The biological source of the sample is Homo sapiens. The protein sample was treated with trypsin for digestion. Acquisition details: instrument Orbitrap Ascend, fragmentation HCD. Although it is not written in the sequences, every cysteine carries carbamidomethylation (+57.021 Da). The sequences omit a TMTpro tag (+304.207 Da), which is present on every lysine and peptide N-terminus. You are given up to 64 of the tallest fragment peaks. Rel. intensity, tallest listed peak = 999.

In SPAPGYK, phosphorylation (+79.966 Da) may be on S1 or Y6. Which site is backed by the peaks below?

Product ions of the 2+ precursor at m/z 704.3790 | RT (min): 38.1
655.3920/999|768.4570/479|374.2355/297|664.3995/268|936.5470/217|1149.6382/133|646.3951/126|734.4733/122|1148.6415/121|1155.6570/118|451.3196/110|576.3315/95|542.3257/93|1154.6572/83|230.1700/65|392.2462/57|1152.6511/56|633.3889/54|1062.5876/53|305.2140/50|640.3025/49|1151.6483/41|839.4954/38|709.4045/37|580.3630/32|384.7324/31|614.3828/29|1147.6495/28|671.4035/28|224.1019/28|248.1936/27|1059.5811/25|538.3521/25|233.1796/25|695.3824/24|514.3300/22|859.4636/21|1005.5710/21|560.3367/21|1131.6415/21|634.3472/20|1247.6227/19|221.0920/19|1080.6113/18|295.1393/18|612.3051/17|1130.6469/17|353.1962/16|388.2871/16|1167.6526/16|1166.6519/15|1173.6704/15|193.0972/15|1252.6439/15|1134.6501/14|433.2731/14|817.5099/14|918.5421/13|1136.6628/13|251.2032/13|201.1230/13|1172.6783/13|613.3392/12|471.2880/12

The residue carrying it is S1: S[Phospho]PAPGYK. Agreement with b3 at 640.3025, y4 at 768.4570 and y6 at 936.5470 is found for S1 but not for Y6.

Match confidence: secure, 99%
Interpreted peaks:
451.3196 → y1
614.3828 → y2
671.4035 → y3
768.4570 → y4
384.7324 → y4++
839.4954 → y5
936.5470 → y6
640.3025 → b3
471.2880 → b2-H3PO4
542.3257 → b3-H3PO4
859.4636 → b6-H3PO4
612.3051 → a3
655.3920 → prec-H3PO4++
193.0972 → internal GY-CO
221.0920 → internal GY
305.2140 → tag ion